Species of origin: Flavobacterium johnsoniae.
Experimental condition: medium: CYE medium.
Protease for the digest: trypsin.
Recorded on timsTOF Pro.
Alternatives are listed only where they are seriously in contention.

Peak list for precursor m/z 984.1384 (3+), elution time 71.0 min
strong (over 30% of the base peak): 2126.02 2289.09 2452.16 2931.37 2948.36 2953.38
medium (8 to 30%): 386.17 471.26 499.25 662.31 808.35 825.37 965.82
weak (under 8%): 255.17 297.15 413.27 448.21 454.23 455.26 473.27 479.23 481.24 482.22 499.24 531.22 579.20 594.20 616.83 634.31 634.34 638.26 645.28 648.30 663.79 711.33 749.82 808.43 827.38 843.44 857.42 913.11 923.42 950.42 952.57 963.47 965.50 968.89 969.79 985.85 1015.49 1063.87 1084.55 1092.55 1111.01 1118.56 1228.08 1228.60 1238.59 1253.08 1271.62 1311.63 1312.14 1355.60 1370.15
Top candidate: DVNGIYYPDNDPDLEGGDGDGKLTLGIK 60%
Assigned peaks: 2126.02 y(21) | 2289.09 y(22) | 2452.16 y(23) | 1311.63 y(25)++ | 386.17 b(4) | 499.25 b(5) | 662.31 b(6) | 825.37 b(7) | 413.27 y(4)-NH3 | 481.24 b(5)-H2O | 482.22 b(5)-NH3 | 645.28 b(6)-NH3 | 808.35 b(7)-NH3 | 471.26 a(5)